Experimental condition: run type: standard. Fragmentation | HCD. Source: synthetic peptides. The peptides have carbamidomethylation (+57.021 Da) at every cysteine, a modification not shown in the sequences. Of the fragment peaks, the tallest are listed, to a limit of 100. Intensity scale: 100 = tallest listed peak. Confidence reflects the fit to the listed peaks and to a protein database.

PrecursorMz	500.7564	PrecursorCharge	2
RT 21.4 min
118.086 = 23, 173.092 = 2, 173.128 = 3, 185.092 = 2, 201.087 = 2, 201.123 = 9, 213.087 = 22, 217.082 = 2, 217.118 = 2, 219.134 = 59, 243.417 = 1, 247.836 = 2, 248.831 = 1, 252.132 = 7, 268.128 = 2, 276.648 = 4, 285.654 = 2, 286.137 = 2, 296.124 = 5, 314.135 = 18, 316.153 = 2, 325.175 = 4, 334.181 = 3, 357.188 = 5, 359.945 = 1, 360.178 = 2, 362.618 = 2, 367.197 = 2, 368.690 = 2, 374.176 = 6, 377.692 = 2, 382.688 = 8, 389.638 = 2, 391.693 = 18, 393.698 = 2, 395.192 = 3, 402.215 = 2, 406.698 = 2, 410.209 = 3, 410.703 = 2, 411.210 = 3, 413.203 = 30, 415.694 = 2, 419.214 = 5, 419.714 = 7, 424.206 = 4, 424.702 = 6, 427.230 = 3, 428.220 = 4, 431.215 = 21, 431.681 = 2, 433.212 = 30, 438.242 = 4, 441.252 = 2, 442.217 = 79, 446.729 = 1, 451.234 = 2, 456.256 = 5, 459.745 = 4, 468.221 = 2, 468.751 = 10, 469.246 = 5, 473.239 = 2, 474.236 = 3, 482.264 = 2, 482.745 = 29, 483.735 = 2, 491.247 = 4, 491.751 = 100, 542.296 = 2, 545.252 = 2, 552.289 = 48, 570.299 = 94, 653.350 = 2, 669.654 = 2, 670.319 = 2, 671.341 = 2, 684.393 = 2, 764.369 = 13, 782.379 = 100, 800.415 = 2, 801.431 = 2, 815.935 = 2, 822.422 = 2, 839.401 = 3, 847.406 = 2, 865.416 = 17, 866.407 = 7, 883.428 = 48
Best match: EARVNPDTV [99%]
Modifications: none; Explained intensity: 82%; Bond coverage: 7 of 8; Stretches of unproven order: E1-A2
Peak identities: 491.751 [precursor-H2O²⁺], 782.379 [b_7], 570.299 [b_5], 442.217 [b_8²⁺], 219.134 [y_2], 552.289 [b_5-H2O], 883.428 [b_8], 433.212 [b_8-H2O²⁺], 413.203 [y_4-H2O], 118.086 [y_1], 213.087 [PD internal], 431.215 [y_4], 314.135 [PDT internal], 391.693 [b_7²⁺], 865.416 [b_8-H2O], 764.369 [b_7-H2O], 201.123 [y_2-H2O], 382.688 [b_7-H2O²⁺], 866.407 [b_8-NH3], 357.188 [b_3], 296.124 [PDT-H2O internal], 456.256 [b_4], 276.648 [b_5-H2O²⁺], 438.242 [b_4-H2O], 325.175 [b_6-H2O²⁺], 334.181 [b_6²⁺], 427.230 [y_8-H2O²⁺], 316.153 [y_3-H2O], 545.252 [y_5], 185.092 [PD-CO internal], 201.087 [b_2], 217.082 [DT internal], 173.092 [a_2], 285.654 [b_5²⁺]